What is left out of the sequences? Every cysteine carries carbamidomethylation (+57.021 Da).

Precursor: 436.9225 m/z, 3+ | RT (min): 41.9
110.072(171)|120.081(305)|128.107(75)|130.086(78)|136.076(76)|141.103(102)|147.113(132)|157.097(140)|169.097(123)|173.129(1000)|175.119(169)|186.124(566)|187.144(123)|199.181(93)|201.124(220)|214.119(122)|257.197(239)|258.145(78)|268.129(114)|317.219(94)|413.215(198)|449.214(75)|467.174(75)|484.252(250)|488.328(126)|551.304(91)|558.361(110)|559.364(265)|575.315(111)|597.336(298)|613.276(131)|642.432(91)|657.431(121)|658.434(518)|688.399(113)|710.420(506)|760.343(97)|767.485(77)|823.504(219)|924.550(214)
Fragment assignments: y1 147.113, y3 413.215, y4 484.252, y5 597.336, y6 710.420, y7 823.504, y8 924.550, b2 201.124, y1-NH3 130.086, y2-H2O 258.145, a2 173.129, Imm-H 110.072
Leading candidate: SISPTILIAHEK (confidence 0.99)
Formula: C59H101N15O18; Mass error: +0.6 ppm; Cleavages seen: 8 of 11; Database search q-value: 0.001; Observed mass: 1307.746 Da; Termini: one end was not made by the enzyme

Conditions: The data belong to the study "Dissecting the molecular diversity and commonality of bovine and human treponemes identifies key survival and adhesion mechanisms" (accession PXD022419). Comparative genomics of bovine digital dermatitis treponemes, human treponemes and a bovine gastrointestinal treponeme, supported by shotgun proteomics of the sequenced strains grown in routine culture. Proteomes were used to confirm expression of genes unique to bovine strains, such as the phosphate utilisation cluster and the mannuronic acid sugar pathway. Conditions of this sample: organism: Treponema phagedenis; material: cell pellet. The digesting enzyme was trypsin. Instrument of acquisition: Q Exactive.